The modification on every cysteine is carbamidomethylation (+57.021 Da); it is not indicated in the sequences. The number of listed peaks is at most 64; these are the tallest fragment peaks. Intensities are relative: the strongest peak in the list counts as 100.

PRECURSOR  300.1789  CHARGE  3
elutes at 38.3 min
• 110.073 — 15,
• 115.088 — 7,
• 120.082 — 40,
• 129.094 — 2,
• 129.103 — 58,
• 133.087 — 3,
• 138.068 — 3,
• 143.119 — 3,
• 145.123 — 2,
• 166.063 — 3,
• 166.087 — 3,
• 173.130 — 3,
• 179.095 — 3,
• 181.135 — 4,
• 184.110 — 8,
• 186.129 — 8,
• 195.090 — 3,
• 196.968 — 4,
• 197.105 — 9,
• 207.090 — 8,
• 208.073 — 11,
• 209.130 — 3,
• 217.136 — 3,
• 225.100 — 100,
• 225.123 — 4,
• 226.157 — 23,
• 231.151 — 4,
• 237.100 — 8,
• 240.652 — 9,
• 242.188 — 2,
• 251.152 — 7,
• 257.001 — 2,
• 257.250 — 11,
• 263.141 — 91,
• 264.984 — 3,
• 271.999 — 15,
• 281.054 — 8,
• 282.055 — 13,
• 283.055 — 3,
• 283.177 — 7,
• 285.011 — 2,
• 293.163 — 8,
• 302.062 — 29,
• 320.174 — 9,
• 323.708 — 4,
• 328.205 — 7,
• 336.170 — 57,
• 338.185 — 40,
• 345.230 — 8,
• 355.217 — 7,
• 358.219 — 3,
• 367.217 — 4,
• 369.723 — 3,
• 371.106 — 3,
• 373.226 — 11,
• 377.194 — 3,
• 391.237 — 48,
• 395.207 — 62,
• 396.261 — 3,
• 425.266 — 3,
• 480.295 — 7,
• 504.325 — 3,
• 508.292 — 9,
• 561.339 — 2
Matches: {"SHLGLKPF": "near certain"}
PTMs: none
Calculated mass: 897.5072 Da
Precursor error: +8.5 ppm
Bond coverage: 6 of 7
Assigned peaks:
• 110.073 — 15 H immonium,
• 115.088 — 7 none,
• 120.082 — 40 F immonium,
• 129.094 — 2 none,
• 129.103 — 58 none,
• 133.087 — 3 none,
• 138.068 — 3 none,
• 143.119 — 3 none,
• 145.123 — 2 none,
• 166.063 — 3 none,
• 166.087 — 3 y1,
• 173.130 — 3 none,
• 179.095 — 3 none,
• 181.135 — 4 none,
• 184.110 — 8 none,
• 186.129 — 8 none,
• 195.090 — 3 none,
• 196.968 — 4 none,
• 197.105 — 9 a2,
• 207.090 — 8 b2-H2O,
• 208.073 — 11 none,
• 209.130 — 3 none,
• 217.136 — 3 none,
• 225.100 — 100 b2,
• 225.123 — 4 none,
• 226.157 — 23 int(KP),
• 231.151 — 4 none,
• 237.100 — 8 none,
• 240.652 — 9 none,
• 242.188 — 2 int(LK),
• 251.152 — 7 int(HL),
• 257.001 — 2 none,
• 257.250 — 11 none,
• 263.141 — 91 y2,
• 264.984 — 3 none,
• 271.999 — 15 none,
• 281.054 — 8 none,
• 282.055 — 13 none,
• 283.055 — 3 none,
• 283.177 — 7 none,
• 285.011 — 2 none,
• 293.163 — 8 none,
• 302.062 — 29 none,
• 320.174 — 9 b3-H2O,
• 323.708 — 4 none,
• 328.205 — 7 none,
• 336.170 — 57 none,
• 338.185 — 40 b3,
• 345.230 — 8 none,
• 355.217 — 7 none,
• 358.219 — 3 b7-H2O^2,
• 367.217 — 4 none,
• 369.723 — 3 none,
• 371.106 — 3 none,
• 373.226 — 11 y3-H2O,
• 377.194 — 3 b4-H2O,
• 391.237 — 48 y3,
• 395.207 — 62 b4,
• 396.261 — 3 int(GLKP),
• 425.266 — 3 none,
• 480.295 — 7 a5,
• 504.325 — 3 y4,
• 508.292 — 9 b5,
• 561.339 — 2 y5

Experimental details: Sample origin: Homo sapiens. Frag. method: HCD.